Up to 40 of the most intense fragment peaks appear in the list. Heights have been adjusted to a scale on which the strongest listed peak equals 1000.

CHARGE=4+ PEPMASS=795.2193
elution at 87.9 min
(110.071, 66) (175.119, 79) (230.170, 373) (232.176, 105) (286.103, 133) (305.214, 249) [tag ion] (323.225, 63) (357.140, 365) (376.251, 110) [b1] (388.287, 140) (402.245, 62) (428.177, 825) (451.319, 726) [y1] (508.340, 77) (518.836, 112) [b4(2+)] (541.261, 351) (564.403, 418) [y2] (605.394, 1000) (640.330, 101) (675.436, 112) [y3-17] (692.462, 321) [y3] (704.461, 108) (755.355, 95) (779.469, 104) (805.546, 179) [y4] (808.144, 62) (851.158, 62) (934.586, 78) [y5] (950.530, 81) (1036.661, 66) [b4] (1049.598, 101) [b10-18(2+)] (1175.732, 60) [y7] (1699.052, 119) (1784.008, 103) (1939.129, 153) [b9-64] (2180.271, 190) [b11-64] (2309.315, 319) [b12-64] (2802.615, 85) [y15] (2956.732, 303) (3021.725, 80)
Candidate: [+304.2071]-ALK[+304.2071]DEEK[+304.2071]M[+15.9949]ELQEIQLK[+304.2071]
Certainty: firm
PTMs: a TMTpro tag on the N-terminus, a TMTpro tag on K3, a TMTpro tag on K7, oxidation on M8 and a TMTpro tag on K16; Calculated mass: 3176.8473 Da; Intensity explained: 40%; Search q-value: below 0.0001

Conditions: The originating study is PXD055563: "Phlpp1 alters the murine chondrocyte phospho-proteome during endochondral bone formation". Material from Mus musculus was analysed. Sample conditions: material: chondrocytes; extract: total protein (unenriched); fraction: 06. The protease used was trypsin. Data were collected on Orbitrap Fusion Lumos.